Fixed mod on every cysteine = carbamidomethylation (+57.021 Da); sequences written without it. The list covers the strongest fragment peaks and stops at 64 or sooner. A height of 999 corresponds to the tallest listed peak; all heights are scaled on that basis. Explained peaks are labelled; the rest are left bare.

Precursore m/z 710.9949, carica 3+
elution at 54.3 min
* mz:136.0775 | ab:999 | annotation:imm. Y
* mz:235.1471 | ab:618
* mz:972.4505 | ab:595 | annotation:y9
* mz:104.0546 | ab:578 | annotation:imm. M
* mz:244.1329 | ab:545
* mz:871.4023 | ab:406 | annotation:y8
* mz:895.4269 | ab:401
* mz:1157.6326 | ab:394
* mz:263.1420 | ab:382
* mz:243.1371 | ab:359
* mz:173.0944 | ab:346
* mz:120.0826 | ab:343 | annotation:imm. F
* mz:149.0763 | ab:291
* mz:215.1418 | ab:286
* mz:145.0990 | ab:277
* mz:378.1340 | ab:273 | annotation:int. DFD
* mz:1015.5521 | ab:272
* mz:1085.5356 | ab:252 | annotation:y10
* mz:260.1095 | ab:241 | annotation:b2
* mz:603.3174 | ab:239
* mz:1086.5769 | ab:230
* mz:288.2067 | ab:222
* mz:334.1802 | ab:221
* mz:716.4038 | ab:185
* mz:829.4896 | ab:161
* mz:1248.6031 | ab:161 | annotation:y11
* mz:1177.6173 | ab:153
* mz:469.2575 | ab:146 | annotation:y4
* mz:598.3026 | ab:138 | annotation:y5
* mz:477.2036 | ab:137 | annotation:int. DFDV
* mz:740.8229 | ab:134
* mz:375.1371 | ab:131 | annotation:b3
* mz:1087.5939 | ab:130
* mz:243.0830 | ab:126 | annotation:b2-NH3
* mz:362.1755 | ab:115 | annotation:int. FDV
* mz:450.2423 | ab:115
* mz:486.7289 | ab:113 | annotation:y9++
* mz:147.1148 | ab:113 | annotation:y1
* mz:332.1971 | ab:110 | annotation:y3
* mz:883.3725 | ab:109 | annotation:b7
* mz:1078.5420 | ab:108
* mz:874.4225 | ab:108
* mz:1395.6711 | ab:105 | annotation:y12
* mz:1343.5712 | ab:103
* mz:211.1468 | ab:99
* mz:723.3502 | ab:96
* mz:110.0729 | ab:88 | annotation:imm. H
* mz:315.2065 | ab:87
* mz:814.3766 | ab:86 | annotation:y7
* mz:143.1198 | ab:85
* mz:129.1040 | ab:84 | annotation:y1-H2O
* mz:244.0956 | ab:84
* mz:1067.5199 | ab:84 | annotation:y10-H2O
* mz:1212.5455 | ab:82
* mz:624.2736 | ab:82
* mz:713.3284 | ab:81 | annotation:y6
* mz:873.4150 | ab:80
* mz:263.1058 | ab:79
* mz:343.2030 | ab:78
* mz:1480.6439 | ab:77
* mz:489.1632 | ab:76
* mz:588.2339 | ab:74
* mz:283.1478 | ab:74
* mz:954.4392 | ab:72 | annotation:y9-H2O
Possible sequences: {"MQDFDVFYLTGTDEHGQK": 0.99}
Elemental formula: C94H135N23O32S
Precursor mass error: +12.4 ppm
Explained intensity: 43%
Bonds covered: 13 of 17
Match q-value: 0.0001
Species: Carnobacterium maltaromaticum
Measured neutral mass: 2129.963 Da
Residues the ladder does not order: M1-Q2, F4-V6, G16-Q17
Likely co-fragmented peptide: YVAAGELIAEDLR (2+), giving b2 263.1420, y2 288.2067, b3 334.1802, y5 603.3174, y6 716.4038, y7 829.4896, y9 1015.5521, y11 1157.6326

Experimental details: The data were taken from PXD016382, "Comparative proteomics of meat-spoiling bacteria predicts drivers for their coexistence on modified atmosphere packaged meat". Experimental condition: material: bacterial cells; medium: meat simulation medium; time: exponential growth phase. Protein digestion was performed with trypsin. Mass spectrometer: Q Exactive HF-X. Fragmentation method: HCD.